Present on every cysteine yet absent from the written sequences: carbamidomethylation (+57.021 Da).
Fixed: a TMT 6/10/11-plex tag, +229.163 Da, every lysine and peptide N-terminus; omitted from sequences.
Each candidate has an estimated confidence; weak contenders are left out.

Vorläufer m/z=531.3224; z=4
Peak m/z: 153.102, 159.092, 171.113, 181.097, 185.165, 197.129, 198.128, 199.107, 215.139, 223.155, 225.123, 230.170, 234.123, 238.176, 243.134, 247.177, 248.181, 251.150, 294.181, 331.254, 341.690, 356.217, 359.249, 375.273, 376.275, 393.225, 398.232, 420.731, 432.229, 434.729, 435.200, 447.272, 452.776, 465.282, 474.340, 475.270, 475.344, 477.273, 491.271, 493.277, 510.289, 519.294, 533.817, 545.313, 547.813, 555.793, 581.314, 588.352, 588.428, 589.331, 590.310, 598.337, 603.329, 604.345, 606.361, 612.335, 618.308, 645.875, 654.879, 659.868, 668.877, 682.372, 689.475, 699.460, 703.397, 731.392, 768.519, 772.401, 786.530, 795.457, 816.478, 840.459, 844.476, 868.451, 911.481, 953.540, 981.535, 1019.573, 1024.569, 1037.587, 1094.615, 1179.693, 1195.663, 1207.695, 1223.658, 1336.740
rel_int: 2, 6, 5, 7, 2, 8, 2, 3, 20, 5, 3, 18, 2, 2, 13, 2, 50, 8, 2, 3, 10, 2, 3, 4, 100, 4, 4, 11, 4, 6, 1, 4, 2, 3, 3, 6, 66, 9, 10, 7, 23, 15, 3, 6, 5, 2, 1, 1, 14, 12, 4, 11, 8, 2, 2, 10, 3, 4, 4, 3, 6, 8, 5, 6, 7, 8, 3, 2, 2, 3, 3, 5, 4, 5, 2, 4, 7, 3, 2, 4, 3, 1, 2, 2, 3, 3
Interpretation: ELIHISDWLPTLVK, probability 0.99
Modifications: only the fixed ones
Matched intensity: 54%
Protein: Arylsulfatase B (ARSB, P15848)
Protein positions: 346-359
Residues whose order the peaks leave open: E1-D7
Fragment annotation: {"y1": 376.275, "y2": 475.344, "y2 2+": 238.176, "y3": 588.428, "y4": 689.475, "y5": 786.530, "b7": 1037.587, "b7 2+": 519.294, "b8": 1223.658, "b8 2+": 612.335, "b9": 1336.740, "b9 2+": 668.877, "y1-NH3": 359.249, "y5-H2O": 768.519, "b6-H2O 2+": 452.776, "b7-H2O": 1019.573, "b7-H2O 2+": 510.289, "b8-H2O 2+": 603.329, "b9-H2O 2+": 659.868, "a8": 1195.663, "int. PT-CO": 171.113, "int. PT-H2O": 181.097, "int. TL-H2O": 197.129, "int. PT": 199.107, "int. TL": 215.139, "int. IH-CO": 223.155, "int. IH": 251.150, "Imm-W": 159.092, "whole tag": 230.170}

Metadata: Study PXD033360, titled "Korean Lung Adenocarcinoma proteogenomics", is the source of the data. The sample was sourced from Homo sapiens. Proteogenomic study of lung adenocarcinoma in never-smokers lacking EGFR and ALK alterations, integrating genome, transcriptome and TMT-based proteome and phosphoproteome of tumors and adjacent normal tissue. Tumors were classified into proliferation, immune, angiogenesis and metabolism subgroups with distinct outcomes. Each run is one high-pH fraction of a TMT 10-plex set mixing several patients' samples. Experimental condition: material: lung tissue; clinical group: never-smoker lung adenocarcinoma without EGFR or ALK alteration; extract: tryptic peptides, high-pH reversed-phase fraction, global proteome; fraction: 22. Proteins were proteolysed with trypsin. For these measurements the instrument was Q Exactive and fragmentation was done by HCD.